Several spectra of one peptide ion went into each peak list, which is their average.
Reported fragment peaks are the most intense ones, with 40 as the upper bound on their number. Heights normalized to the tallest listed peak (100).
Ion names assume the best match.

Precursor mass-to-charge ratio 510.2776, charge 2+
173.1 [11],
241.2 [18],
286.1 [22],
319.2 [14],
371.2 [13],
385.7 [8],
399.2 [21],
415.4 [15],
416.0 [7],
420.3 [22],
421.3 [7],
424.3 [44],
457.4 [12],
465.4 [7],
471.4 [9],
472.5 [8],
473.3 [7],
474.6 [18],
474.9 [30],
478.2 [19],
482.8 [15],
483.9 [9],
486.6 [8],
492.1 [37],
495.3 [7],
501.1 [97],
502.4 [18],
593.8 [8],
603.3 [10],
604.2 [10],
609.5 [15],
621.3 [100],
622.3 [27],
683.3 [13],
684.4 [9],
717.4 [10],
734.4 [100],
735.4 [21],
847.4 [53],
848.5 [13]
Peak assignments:
319.2,y3 +GSR
420.3,y4 +T
621.3,y6 +NS
734.4,y7 +L
847.4,y8 +I
424.3,y8^2
173.1,b2 +TA
286.1,b3 +I
399.2,b4 +L
603.3,y6-H2O
717.4,y7-NH3
415.4,y8-H2O^2
495.3,b5-H2O
683.3,b7-H2O
371.2,a4
501.1,p-H2O^2
421.3,y4 M+1
622.3,y6 M+1
735.4,y7 M+1
848.5,y8 M+1
Rank 1: TAILNSTGSR
Estimated probability: 0.99
Competing matches: none
Modified residues: none
Calculated monoisotopic mass: 1018.5407 Da
Share of listed intensity explained: 70%
Backbone bonds with an ion: 5 of 9
Source protein: Dynamin-related protein dnm1 (dnm1, Q09748)
Location: 424-433

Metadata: The sample comes from Schizosaccharomyces pombe. The method of fragmentation was CID. Fragment m/z values are accurate only to about 0.5.